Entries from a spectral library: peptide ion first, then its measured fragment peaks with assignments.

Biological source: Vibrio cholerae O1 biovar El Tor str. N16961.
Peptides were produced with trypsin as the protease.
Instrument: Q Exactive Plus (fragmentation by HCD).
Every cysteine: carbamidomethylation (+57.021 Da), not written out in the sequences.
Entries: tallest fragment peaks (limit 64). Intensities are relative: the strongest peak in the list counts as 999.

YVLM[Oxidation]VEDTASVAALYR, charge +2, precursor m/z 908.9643
Mz = 110.071; i = 413
Mz = 120.080; i = 570
Mz = 129.102; i = 488
Mz = 136.075; i = 815; ann = Y immonium
Mz = 158.098; i = 137
Mz = 159.090; i = 348
Mz = 171.699; i = 119
Mz = 180.102; i = 216
Mz = 203.119; i = 290
Mz = 229.114; i = 198
Mz = 231.114; i = 223
Mz = 235.143; i = 231; ann = a(2)
Mz = 239.095; i = 162
Mz = 261.125; i = 484; ann = internal LM[Oxidation]
Mz = 263.138; i = 690; ann = b(2)
Mz = 360.193; i = 212; ann = internal VLM[Oxidation]
Mz = 376.222; i = 149; ann = b(3)
Mz = 523.256; i = 409; ann = b(4)
Mz = 558.320; i = 166
Mz = 593.338; i = 134; ann = y(5)
Mz = 730.333; i = 251
Mz = 779.435; i = 250; ann = y(7)
Mz = 843.428; i = 593
Mz = 850.477; i = 362; ann = y(8)
Mz = 951.505; i = 498
Mz = 1066.543; i = 641; ann = y(10)
Mz = 1195.591; i = 987; ann = y(11)
Mz = 1196.575; i = 408
Mz = 1197.594; i = 387
Mz = 1294.660; i = 999; ann = y(12)
Mz = 1378.698; i = 178
ID confidence: 99%

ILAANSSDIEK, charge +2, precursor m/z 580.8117
Mz = 101.071; i = 128
Mz = 102.055; i = 127; ann = E immonium
Mz = 110.071; i = 854
Mz = 112.050; i = 66
Mz = 120.080; i = 432
Mz = 129.102; i = 786; ann = y(1)-H2O
Mz = 130.086; i = 115; ann = y(1)-NH3
Mz = 136.075; i = 343
Mz = 147.112; i = 260; ann = y(1)
Mz = 157.133; i = 80
Mz = 167.055; i = 66
Mz = 171.112; i = 70
Mz = 175.118; i = 90
Mz = 199.180; i = 930; ann = a(2)
Mz = 207.112; i = 77
Mz = 216.134; i = 98
Mz = 227.174; i = 393; ann = b(2)
Mz = 258.147; i = 65; ann = y(2)-H2O
Mz = 338.180; i = 96
Mz = 345.224; i = 119
Mz = 460.249; i = 83
Mz = 570.791; i = 75
Mz = 746.408; i = 197
Mz = 792.364; i = 244; ann = y(7)
Mz = 863.406; i = 384; ann = y(8)
Mz = 874.420; i = 240
Mz = 934.448; i = 999; ann = y(9)
Mz = 946.527; i = 118
Mz = 947.529; i = 120
Mz = 1047.522; i = 96; ann = y(10)
ID confidence: 99%

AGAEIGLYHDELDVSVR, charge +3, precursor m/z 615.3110
Mz = 101.070; i = 263; ann = a(2)
Mz = 102.055; i = 376; ann = E immonium
Mz = 110.071; i = 630; ann = H immonium
Mz = 120.080; i = 999
Mz = 129.065; i = 696; ann = b(2)
Mz = 129.102; i = 855
Mz = 130.086; i = 154
Mz = 131.081; i = 226
Mz = 136.075; i = 608; ann = Y immonium
Mz = 147.112; i = 380
Mz = 155.081; i = 433
Mz = 159.076; i = 229
Mz = 171.076; i = 120
Mz = 173.091; i = 140
Mz = 175.118; i = 280; ann = y(1)
Mz = 191.117; i = 118
Mz = 197.127; i = 157
Mz = 199.071; i = 145
Mz = 199.979; i = 245
Mz = 200.102; i = 495; ann = b(3)
Mz = 201.086; i = 338
Mz = 213.158; i = 131
Mz = 215.138; i = 295
Mz = 217.080; i = 123
Mz = 218.149; i = 130
Mz = 219.112; i = 295
Mz = 233.129; i = 488
Mz = 258.108; i = 152; ann = internal GAE
Mz = 261.158; i = 304
Mz = 327.098; i = 806
Mz = 329.144; i = 609; ann = b(4)
Mz = 332.194; i = 115
Mz = 339.128; i = 641
Mz = 357.139; i = 443
Mz = 361.217; i = 159; ann = y(3)
Mz = 374.207; i = 260
Mz = 382.171; i = 250
Mz = 410.165; i = 292
Mz = 428.175; i = 258
Mz = 443.241; i = 114
Mz = 460.283; i = 475; ann = y(4)
Mz = 471.231; i = 141; ann = internal GLYH
Mz = 520.767; i = 135
Mz = 535.264; i = 324; ann = y(9)++
Mz = 570.303; i = 260
Mz = 575.316; i = 312; ann = y(5)
Mz = 588.329; i = 309
Mz = 688.396; i = 274; ann = y(6)
Mz = 689.392; i = 321
Mz = 701.847; i = 643; ann = y(12)++
Mz = 736.395; i = 260
Mz = 758.390; i = 300; ann = y(13)++
Mz = 758.892; i = 365; ann = y(13)++ isotope
Mz = 817.427; i = 125
Mz = 818.431; i = 227
Mz = 840.415; i = 415
Mz = 932.463; i = 898; ann = y(8)
Mz = 933.454; i = 318
Mz = 941.467; i = 757
Mz = 1040.526; i = 452
Mz = 1069.520; i = 542; ann = y(9)
Mz = 1070.539; i = 412
Mz = 1139.596; i = 325
Mz = 1232.574; i = 248; ann = y(10)
ID confidence: 99%

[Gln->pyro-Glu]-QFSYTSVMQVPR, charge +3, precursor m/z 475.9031
Mz = 101.071; i = 61; ann = Q immonium
Mz = 102.055; i = 43
Mz = 104.053; i = 99; ann = M immonium
Mz = 120.081; i = 245; ann = F immonium
Mz = 120.956; i = 27
Mz = 123.080; i = 52
Mz = 129.102; i = 50
Mz = 134.044; i = 50
Mz = 136.076; i = 333; ann = Y immonium
Mz = 147.112; i = 62
Mz = 159.091; i = 24
Mz = 159.112; i = 48
Mz = 170.117; i = 68
Mz = 171.076; i = 25
Mz = 175.118; i = 78; ann = y(1)
Mz = 183.113; i = 63
Mz = 185.164; i = 65
Mz = 187.107; i = 120
Mz = 193.097; i = 46
Mz = 197.116; i = 27
Mz = 201.123; i = 203
Mz = 209.134; i = 26
Mz = 215.103; i = 118
Mz = 223.108; i = 120
Mz = 227.127; i = 120
Mz = 229.118; i = 370
Mz = 231.113; i = 117; ann = a(2)
Mz = 245.138; i = 24
Mz = 247.129; i = 330
Mz = 255.145; i = 65; ann = y(2)-NH3
Mz = 259.108; i = 29; ann = b(2)
Mz = 260.105; i = 28
Mz = 272.171; i = 193; ann = y(2)
Mz = 280.166; i = 100
Mz = 289.088; i = 107
Mz = 307.109; i = 205
Mz = 310.172; i = 28
Mz = 328.187; i = 123
Mz = 342.202; i = 28
Mz = 343.172; i = 52
Mz = 346.138; i = 50; ann = b(3)
Mz = 363.172; i = 999
Mz = 371.240; i = 118; ann = y(3)
Mz = 388.189; i = 26
Mz = 397.217; i = 49
Mz = 419.236; i = 167
Mz = 440.228; i = 116
Mz = 457.262; i = 65
Mz = 458.256; i = 73
Mz = 463.197; i = 63
Mz = 481.284; i = 28; ann = y(4)-H2O
Mz = 482.270; i = 75; ann = y(4)-NH3
Mz = 491.188; i = 45; ann = b(4)-H2O
Mz = 499.299; i = 240; ann = y(4)
Mz = 509.206; i = 29; ann = b(4)
Mz = 559.319; i = 25
Mz = 592.238; i = 44; ann = b(5)-H2O
Mz = 610.249; i = 60; ann = b(5)
Mz = 630.339; i = 305; ann = y(5)
Mz = 661.260; i = 27
Mz = 679.267; i = 25; ann = b(6)-H2O
Mz = 729.401; i = 62; ann = y(6)
Mz = 816.444; i = 93; ann = y(7)
Mz = 817.417; i = 69
ID confidence: 90%

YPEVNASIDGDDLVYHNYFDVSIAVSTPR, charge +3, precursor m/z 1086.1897
Mz = 110.071; i = 401; ann = H immonium
Mz = 120.081; i = 254; ann = F immonium
Mz = 129.102; i = 334
Mz = 136.075; i = 940; ann = Y immonium
Mz = 147.112; i = 134
Mz = 152.056; i = 141
Mz = 159.091; i = 292
Mz = 173.090; i = 126
Mz = 175.119; i = 278; ann = y(1)
Mz = 187.107; i = 145; ann = internal VS
Mz = 201.122; i = 349; ann = internal SI
Mz = 227.101; i = 645; ann = internal PE
Mz = 229.117; i = 581; ann = internal EV
Mz = 233.127; i = 448; ann = a(2)
Mz = 261.122; i = 533; ann = b(2)
Mz = 272.169; i = 134; ann = y(2)
Mz = 326.169; i = 728; ann = internal PEV
Mz = 390.165; i = 774; ann = b(3)
Mz = 440.212; i = 114; ann = internal PEVN
Mz = 460.250; i = 426; ann = y(4)
Mz = 461.238; i = 429; ann = a(4)
Mz = 489.230; i = 374; ann = b(4)
Mz = 511.248; i = 169; ann = internal PEVNA
Mz = 558.240; i = 139
Mz = 603.276; i = 164; ann = b(5)
Mz = 630.352; i = 448; ann = y(6)
Mz = 657.289; i = 146; ann = b(6)-NH3
Mz = 674.307; i = 300; ann = b(6)
Mz = 743.440; i = 154; ann = y(7)
Mz = 803.395; i = 137; ann = y(14)++
Mz = 830.468; i = 575; ann = y(8)
Mz = 851.434; i = 159
Mz = 869.433; i = 126
Mz = 895.414; i = 119
Mz = 927.454; i = 999
Mz = 929.540; i = 625; ann = y(9)
Mz = 982.490; i = 145; ann = y(17)-NH3++
Mz = 989.440; i = 117; ann = b(9)
Mz = 991.003; i = 123; ann = y(17)++
Mz = 1044.547; i = 327; ann = y(10)
Mz = 1134.545; i = 162; ann = y(20)++
Mz = 1135.044; i = 369; ann = y(20)++ isotope
Mz = 1191.627; i = 584; ann = y(11)
Mz = 1192.057; i = 290; ann = y(21)++
Mz = 1192.605; i = 516
Mz = 1249.089; i = 291
Mz = 1276.512; i = 287; ann = b(12)
Mz = 1292.113; i = 138; ann = y(23)++
Mz = 1292.620; i = 531
Mz = 1293.101; i = 360
Mz = 1300.570; i = 125
Mz = 1307.618; i = 119
Mz = 1327.623; i = 353; ann = y(24)++
Mz = 1354.673; i = 408; ann = y(12)
Mz = 1376.123; i = 290; ann = y(25)-NH3++
Mz = 1376.660; i = 131
Mz = 1384.636; i = 312; ann = y(25)++
Mz = 1385.160; i = 609
Mz = 1434.667; i = 289
Mz = 1435.187; i = 266
Mz = 1468.740; i = 736; ann = y(13)
Mz = 1469.714; i = 391
Mz = 1498.687; i = 154; ann = y(27)++
Mz = 1605.781; i = 391; ann = y(14)
ID confidence: 99%